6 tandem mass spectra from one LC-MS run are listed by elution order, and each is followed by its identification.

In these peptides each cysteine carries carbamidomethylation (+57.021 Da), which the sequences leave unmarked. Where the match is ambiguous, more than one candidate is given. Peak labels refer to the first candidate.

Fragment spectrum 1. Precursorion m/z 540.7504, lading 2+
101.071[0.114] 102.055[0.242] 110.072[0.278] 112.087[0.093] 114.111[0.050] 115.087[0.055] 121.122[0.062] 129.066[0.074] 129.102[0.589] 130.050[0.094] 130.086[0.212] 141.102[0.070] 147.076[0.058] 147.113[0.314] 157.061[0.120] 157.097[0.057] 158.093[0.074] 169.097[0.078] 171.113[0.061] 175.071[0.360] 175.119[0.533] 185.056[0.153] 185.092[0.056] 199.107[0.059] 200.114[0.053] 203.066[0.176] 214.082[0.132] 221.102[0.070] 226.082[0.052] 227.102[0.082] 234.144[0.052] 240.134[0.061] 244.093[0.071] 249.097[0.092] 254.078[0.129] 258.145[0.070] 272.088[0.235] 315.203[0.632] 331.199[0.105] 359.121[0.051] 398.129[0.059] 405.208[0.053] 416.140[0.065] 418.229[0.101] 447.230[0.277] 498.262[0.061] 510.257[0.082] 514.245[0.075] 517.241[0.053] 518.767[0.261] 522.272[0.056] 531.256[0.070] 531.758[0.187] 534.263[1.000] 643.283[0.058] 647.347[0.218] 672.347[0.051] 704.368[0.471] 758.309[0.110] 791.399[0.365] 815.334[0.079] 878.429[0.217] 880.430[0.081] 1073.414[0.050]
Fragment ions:
175.12 → y1 +R
447.23 → y4 +GSQ
534.26 → y5 +S
647.35 → y6 +I
704.37 → y7 +G
791.40 → y8 +S
878.43 → y9 +S
203.07 → b2 +N[Deamidated]S
158.09 → y1-NH3
517.24 → y5-NH3
185.06 → b2-H2O
272.09 → b3-H2O
359.12 → b4-H2O
416.14 → b5-H2O
175.07 → a2
171.11 → GI internal
240.13 → SGI-H2O internal
258.15 → SGI internal
101.07 → imm(Q)
112.09 → imm(R-NH3)
Best match: N[Deamidated]SSSGISGSQR
P(correct): 99%
Bond coverage: 7 of 10

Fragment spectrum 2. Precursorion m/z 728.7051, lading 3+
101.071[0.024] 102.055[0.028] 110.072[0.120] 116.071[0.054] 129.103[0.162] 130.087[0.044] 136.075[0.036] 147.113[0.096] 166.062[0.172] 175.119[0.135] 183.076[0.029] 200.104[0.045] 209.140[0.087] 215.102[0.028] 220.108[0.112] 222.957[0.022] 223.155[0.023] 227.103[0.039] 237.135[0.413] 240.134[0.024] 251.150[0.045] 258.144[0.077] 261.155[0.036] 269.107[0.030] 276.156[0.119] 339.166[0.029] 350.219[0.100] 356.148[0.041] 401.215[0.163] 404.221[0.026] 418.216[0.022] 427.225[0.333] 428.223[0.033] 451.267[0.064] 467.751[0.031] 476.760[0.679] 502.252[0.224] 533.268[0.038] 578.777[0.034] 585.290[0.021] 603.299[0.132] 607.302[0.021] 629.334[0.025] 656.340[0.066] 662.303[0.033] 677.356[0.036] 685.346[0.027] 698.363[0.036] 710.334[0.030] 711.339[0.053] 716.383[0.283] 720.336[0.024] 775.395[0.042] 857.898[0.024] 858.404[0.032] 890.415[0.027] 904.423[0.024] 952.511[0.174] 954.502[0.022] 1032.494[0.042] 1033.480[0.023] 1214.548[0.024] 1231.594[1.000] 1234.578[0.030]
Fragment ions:
175.12 → y1 +R
404.22 → y3 +QT
533.27 → y4 +E
662.30 → y5 +E
775.40 → y6 +L
904.42 → y7 +E
607.30 → y10-H2O²⁺
101.07 → imm(Q)
102.06 → imm(E)
Best match: [Gln->pyro-Glu]-QIEEQTIKAQKELEEQTR
P(correct): 90%
Bond coverage: 6 of 17

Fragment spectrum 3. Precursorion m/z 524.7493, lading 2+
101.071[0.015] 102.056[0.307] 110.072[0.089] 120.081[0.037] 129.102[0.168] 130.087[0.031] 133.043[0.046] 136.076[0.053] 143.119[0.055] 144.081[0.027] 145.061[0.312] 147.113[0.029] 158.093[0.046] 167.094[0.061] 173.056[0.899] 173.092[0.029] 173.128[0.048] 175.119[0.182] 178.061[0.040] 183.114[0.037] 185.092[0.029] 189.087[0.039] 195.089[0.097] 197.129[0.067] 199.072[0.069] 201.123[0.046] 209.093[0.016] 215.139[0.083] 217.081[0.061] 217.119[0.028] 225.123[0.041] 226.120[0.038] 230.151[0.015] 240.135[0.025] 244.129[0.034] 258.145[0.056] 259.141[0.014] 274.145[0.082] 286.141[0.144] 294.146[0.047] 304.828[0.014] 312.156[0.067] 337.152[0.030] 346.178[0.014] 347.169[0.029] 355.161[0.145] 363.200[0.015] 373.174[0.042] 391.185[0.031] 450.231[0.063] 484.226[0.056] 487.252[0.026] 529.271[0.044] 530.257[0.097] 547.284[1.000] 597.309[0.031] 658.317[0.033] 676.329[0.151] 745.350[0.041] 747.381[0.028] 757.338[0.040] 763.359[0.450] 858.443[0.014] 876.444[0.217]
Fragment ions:
175.12 → y1 +R
363.20 → y3 +ST
450.23 → y4 +S
547.28 → y5 +P
274.15 → y5²⁺
676.33 → y6 +E
763.36 → y7 +S
876.44 → y8 +L
173.06 → b1 +[Carbamyl]-E
286.14 → b2 +L
373.17 → b3 +S
158.09 → y1-NH3
259.14 → y2-NH3
529.27 → y5-H2O
530.26 → y5-NH3
658.32 → y6-H2O
745.35 → y7-H2O
355.16 → b3-H2O
145.06 → a1
258.15 → a2
173.13 → LS-CO internal
183.11 → LS-H2O internal
185.09 → PS internal
189.09 → ST internal
199.07 → SE-H2O internal
201.12 → LS internal
217.08 → SE internal
102.06 → imm(E)
Best match: [Carbamyl]-ELSEPSSTR
P(correct): 99%
Bond coverage: 7 of 8

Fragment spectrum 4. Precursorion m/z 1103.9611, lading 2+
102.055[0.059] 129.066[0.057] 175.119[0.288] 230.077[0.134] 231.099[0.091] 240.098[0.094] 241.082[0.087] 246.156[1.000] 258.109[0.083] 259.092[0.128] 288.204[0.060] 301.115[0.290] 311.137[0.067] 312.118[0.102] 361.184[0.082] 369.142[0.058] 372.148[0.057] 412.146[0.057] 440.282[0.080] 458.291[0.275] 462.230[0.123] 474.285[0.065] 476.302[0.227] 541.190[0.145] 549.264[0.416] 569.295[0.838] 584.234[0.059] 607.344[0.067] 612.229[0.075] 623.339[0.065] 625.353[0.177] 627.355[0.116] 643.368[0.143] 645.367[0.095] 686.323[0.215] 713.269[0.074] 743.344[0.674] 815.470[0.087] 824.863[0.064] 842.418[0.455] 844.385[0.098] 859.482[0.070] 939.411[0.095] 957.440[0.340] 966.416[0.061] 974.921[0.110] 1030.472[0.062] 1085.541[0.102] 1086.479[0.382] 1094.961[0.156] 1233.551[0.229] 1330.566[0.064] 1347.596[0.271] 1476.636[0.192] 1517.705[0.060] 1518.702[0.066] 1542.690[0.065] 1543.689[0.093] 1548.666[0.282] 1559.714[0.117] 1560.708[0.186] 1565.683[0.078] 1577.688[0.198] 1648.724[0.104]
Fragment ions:
175.12 → y1 +R
246.16 → y2 +A
361.18 → y3 +D
462.23 → y4 +T
549.26 → y5 +S
686.32 → y6 +H
743.34 → y7 +G
842.42 → y8 +V
957.44 → y9 +D
1086.48 → y10 +E
1233.55 → y11 +F
1347.60 → y12 +N
1476.64 → y13 +E
1577.69 → y14 +T
1648.72 → y15 +A
824.86 → y15²⁺
974.92 → y19²⁺
259.09 → b2 +EQ[Deamidated]
1330.57 → y12-NH3
241.08 → b2-H2O
312.12 → b3-H2O
369.14 → b4-H2O
541.19 → b6-H2O
612.23 → b7-H2O
713.27 → b8-H2O
102.06 → a1
231.10 → a2
1094.96 → precursor-H2O²⁺
129.07 → AG internal
230.08 → GGD internal
258.11 → Q[Deamidated]AG internal
301.12 → AGGD internal
Best match: EQ[Deamidated]AGGDATENFEDVGHSTDAR
P(correct): 99%
Bond coverage: 16 of 20

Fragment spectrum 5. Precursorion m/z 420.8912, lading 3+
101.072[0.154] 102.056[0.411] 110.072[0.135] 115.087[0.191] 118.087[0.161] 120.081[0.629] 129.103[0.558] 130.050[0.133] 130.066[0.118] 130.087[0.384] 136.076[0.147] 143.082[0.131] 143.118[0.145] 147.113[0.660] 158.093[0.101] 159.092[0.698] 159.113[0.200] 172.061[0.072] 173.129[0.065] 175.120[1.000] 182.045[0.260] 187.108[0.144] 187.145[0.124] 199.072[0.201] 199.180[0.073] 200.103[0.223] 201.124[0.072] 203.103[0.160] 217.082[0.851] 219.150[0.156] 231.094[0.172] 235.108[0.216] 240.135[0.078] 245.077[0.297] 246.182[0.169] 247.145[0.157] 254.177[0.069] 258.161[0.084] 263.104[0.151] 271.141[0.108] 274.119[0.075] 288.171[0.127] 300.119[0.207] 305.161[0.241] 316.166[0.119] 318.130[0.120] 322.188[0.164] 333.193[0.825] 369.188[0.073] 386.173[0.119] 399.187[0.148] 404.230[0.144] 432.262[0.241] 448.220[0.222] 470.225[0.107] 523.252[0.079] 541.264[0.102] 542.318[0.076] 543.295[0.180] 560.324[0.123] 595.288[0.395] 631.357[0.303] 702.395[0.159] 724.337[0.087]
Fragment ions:
147.11 → y1 +K
246.18 → y2 +V
432.26 → y3 +W
560.32 → y4 +Q
631.36 → y5 +A
702.40 → y6 +A
318.13 → b3 +TES
129.10 → y1-H2O
130.09 → y1-NH3
543.30 → y4-NH3
300.12 → b3-H2O
399.19 → b4-H2O
470.23 → b5-H2O
541.26 → b6-H2O
203.10 → a2
271.14 → AAQ internal
101.07 → imm(Q)
102.06 → imm(E)
159.09 → imm(W)
Best match: TESVAAAAQWVK
P(correct): 99%
Bond coverage: 7 of 11

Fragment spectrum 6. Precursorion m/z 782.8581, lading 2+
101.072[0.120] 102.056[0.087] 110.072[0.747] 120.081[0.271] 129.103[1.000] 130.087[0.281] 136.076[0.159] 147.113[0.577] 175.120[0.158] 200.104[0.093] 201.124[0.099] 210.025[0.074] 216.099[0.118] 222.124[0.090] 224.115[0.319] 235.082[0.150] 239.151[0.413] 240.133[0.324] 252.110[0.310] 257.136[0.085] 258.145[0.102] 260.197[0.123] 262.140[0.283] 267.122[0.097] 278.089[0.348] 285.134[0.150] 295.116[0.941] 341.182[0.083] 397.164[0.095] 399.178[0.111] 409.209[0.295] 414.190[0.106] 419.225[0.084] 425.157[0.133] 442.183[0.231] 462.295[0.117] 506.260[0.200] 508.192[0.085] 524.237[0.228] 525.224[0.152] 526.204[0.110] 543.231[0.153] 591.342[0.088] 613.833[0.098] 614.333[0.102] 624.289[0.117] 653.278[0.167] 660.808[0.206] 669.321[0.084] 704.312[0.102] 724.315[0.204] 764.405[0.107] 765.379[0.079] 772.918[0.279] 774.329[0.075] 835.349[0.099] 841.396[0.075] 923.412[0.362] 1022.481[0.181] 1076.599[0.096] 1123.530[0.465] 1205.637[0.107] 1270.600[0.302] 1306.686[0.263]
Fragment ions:
147.11 → y1 +K
262.14 → y2 +D
409.21 → y3 +F
524.24 → y4 +D
653.28 → y5 +E
724.32 → y6 +A
923.41 → y8 +AQ
1022.48 → y9 +V
1123.53 → y10 +T
1270.60 → y11 +F
295.12 → b2 +[Carbamyl]-NH
442.18 → b3 +F
543.23 → b4 +T
841.40 → b7 +VAQ
129.10 → y1-H2O
130.09 → y1-NH3
835.35 → y7-NH3
278.09 → b2-NH3
425.16 → b3-NH3
525.22 → b4-H2O
526.20 → b4-NH3
624.29 → b5-H2O
267.12 → a2
414.19 → a3
200.10 → AQ internal
201.12 → TV internal
285.13 → HF internal
101.07 → imm(Q)
102.06 → imm(E)
110.07 → imm(H)
120.08 → imm(F)
Best match: [Carbamyl]-NHFTVAQAEDFDK
P(correct): 99%
Bond coverage: 10 of 12

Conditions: The biological material was derived from Homo sapiens. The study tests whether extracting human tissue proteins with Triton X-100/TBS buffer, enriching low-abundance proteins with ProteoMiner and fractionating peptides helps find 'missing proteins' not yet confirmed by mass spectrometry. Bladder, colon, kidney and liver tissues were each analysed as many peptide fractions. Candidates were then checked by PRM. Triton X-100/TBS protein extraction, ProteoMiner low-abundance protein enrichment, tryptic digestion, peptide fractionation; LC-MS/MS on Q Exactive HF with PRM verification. Cleaved with trypsin. MS2 fragmentation method: HCD.